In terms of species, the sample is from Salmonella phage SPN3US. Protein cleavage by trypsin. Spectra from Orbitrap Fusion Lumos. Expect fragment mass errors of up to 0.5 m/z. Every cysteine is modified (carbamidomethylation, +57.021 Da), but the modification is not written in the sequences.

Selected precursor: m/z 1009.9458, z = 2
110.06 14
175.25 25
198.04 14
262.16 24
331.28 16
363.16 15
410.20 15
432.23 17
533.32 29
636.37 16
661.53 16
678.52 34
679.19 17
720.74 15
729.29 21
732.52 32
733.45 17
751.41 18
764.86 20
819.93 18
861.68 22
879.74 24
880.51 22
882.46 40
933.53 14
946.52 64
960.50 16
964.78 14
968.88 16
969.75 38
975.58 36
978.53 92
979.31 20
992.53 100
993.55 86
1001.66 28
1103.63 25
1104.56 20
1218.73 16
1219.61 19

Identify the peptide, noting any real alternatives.
M[+15.9949]NTEATHDQNEAQTTGVR
P(correct): 0.99

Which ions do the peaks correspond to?
110.06,imm. H
175.25,y1
262.16,b2
331.28,y3
363.16,b3
432.23,y4
533.32,y5
636.37,a6
661.53,y6
678.52,y12(2+)
732.52,y7
733.45,y7+i
819.93,y15-H2O(2+)
861.68,y8
879.74,y16(2+)
975.58,y9
1103.63,y10
1104.56,y10+i
1218.73,y11